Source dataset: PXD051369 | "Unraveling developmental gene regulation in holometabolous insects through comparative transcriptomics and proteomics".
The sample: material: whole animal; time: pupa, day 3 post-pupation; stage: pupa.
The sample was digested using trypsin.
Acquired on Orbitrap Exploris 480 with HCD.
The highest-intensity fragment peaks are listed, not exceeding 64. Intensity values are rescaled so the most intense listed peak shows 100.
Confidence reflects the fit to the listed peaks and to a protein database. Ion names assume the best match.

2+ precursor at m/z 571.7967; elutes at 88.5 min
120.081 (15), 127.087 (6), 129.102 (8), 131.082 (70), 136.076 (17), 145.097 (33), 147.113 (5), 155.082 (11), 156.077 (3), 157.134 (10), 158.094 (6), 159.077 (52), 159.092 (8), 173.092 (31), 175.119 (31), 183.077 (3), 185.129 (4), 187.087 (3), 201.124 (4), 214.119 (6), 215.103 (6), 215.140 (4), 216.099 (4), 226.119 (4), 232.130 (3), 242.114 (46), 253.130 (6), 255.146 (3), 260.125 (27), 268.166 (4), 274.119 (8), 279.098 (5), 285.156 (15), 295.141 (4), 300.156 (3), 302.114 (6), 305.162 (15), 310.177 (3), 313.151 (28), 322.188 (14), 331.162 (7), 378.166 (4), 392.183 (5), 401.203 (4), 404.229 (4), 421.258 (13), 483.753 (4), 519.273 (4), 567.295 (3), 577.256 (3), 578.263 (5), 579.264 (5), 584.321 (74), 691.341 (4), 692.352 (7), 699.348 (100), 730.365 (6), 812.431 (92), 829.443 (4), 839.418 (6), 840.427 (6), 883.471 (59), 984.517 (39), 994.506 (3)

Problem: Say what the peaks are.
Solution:
- y5, 699.348
- y6, 812.431
- y4, 584.321
- a2, 131.082
- y7, 883.471
- b2, 159.077
- b3-H2O, 242.114
- y8, 984.517
- internal AT-CO, 145.097
- y1, 175.119
- internal AT, 173.092
- b4-H2O, 313.151
- b3, 260.125
- Y immonium, 136.076
- y2-NH3, 305.162
- F immonium, 120.081
- y2, 322.188
- y3, 421.258
- internal AT-H2O, 155.082
- internal AL-CO, 157.134
- b4, 331.162
- y1-NH3, 158.094
- internal LDY, 392.183
- internal DY, 279.098
- internal DYV, 378.166
- y9-H2O^2, 519.273
- internal AL, 185.129
- y3-NH3, 404.229
- internal TALD, 401.203
- y8-H2O^2, 483.753
- internal ALD, 300.156
- a3, 232.130
- y4-NH3, 567.295

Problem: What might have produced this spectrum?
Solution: SATALDYVFR, probability 0.99

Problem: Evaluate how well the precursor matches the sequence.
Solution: The calculated m/z comes out at 571.7957, for an error of +1.8 ppm.

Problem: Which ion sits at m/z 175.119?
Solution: m/z 175.119 is labelled y1, which refers to the last residue (R), charge 1+.

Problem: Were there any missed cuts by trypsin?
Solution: The peptide contains none.